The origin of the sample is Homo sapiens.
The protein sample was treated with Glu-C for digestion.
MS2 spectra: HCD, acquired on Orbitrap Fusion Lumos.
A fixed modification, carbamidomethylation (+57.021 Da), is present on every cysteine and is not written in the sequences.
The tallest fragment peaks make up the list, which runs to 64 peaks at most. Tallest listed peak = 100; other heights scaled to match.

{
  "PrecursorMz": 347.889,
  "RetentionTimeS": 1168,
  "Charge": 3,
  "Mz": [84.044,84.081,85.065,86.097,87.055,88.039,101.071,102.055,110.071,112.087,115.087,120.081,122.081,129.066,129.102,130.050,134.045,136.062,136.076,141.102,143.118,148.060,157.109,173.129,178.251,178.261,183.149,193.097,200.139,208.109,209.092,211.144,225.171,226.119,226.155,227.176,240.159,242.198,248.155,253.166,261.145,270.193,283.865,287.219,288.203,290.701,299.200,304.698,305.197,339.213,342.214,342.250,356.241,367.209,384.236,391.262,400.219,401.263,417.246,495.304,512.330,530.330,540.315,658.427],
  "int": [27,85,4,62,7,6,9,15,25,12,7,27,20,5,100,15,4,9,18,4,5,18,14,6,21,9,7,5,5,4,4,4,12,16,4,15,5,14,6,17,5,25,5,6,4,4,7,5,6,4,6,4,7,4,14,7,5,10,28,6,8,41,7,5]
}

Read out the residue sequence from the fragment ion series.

From precursor m/z 347.889 and charge 3+, the neutral mass comes to 1040.645 Da.

Beginning at water plus a proton (19.018), read the y ions from the C-terminus:
y1 148.060: +129.042 = E
y2 261.145: +113.085 = L/I
y3 417.246: +156.101 = R
y4 530.330: +113.084 = L/I
y5 658.427: +128.097 = K
From the last y ion to the intact peptide (MH+): 383.23 = a gap, not read here

b-ion ladder, read starting at the N-terminus, from a single proton (1.007):
b2 270.193: +269.186 = a mass that would fit L/I + R
b3 384.236: +114.043 = N
b4 512.330: +128.094 = K

Together the steps give {269.186}NKLRLE, with each open stretch written as its mass. Any L could be I.

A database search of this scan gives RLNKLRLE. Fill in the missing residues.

269.186 = RL (calculated 269.185)
Total: 1040.645 Da calculated, 1040.645 Da from the precursor.

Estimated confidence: confident
Assigned peaks:
84.081: K-NH3 immonium
86.097: L/I immonium
530.330: y(4)
417.246: y(3)
84.044: E-H2O immonium
270.193: b(2)
148.060: y(1)
253.166: b(2)-NH3
102.055: E immonium
130.050: y(1)-H2O
242.198: a(2)
384.236: b(3)
112.087: R-NH3 immonium
512.330: b(4)
356.241: a(3)
87.055: N immonium
391.262: b(6)(2+)
342.214: precursor-NH3(3+)
495.304: b(4)-NH3
248.155: b(4)-NH3(2+)
400.219: y(3)-NH3
261.145: y(2)
304.698: b(5)-NH3(2+)
658.427: y(5)
367.209: b(3)-NH3